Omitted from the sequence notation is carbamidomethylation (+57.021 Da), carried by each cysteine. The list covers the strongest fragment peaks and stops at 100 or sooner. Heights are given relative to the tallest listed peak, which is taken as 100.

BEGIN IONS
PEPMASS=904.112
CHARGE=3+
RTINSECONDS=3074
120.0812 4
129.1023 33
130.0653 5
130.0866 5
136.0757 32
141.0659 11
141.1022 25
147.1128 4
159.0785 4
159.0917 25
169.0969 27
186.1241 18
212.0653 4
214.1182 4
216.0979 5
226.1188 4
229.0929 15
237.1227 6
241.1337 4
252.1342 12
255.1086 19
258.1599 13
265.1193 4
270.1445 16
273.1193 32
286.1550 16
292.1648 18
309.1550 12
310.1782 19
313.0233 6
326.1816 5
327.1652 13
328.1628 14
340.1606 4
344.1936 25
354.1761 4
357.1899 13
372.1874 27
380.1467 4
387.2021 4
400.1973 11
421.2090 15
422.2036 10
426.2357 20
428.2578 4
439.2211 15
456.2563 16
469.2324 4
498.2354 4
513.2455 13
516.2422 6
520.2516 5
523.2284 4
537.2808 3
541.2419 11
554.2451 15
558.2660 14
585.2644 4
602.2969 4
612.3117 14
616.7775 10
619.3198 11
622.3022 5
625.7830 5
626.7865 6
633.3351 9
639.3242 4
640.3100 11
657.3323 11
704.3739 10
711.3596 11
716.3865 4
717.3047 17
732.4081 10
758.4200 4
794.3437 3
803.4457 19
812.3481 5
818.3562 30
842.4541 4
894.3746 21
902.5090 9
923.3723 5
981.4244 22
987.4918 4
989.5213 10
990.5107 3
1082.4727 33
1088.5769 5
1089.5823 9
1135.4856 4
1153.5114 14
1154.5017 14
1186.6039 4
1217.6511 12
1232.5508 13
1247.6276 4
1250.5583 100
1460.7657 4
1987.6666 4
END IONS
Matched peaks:
129.1023  y(1)-H2O+
130.0866  y(1)-NH3+
136.0757  imm. Y
141.0659  b(2)-H2O+
141.1022  internal-PA-CO
147.1128  y(1)+
159.0785  b(2)+
159.0917  imm. W
169.0969  internal-PA
186.1241  internal-NV-CO
214.1182  internal-NV
216.0979  internal-TN
229.0929  internal-NN
237.1227  internal-TY-CO
252.1342  internal-PAT-H2O
255.1086  b(3)-H2O+
258.1599  internal-VW-CO
265.1193  internal-TY
270.1445  internal-PAT
273.1193  b(3)+
286.1550  internal-VW
292.1648  y(2)-H2O+
310.1782  y(2)+
328.1628  internal-NNV
344.1936  a(4)+
354.1761  b(4)-H2O+
357.1899  internal-WVA
372.1874  b(4)+
380.1467  internal-TYD
400.1973  internal-NVW
421.2090  y(3)-H2O+
439.2211  y(3)+
456.2563  internal-KNNV
520.2516  internal-YKNN
541.2419  b(5)-NH3+
554.2451  y(4)+
558.2660  b(5)+
616.7775  y(10)-H2O++
625.7830  y(10)++
639.3242  b(6)-H2O+
640.3100  b(6)-NH3+
657.3323  b(6)+
711.3596  b(7)-NH3+
717.3047  y(5)+
818.3562  y(6)+
981.4244  y(7)+
987.4918  b(9)-NH3+
1082.4727  y(8)+
1135.4856  y(9)-H2O+
1153.5114  y(9)+
1232.5508  y(10)-H2O+
1250.5583  y(10)+
Best hit: GTNVWVALYKNNVPATYTYDEYK picked at isotope +1 (0.80)
Observed mass: 2709.314 Da (M+1 peak)

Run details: The sample was prepared from Homo sapiens. The enzyme used for digestion was trypsin. MS2 fragmentation method: HCD.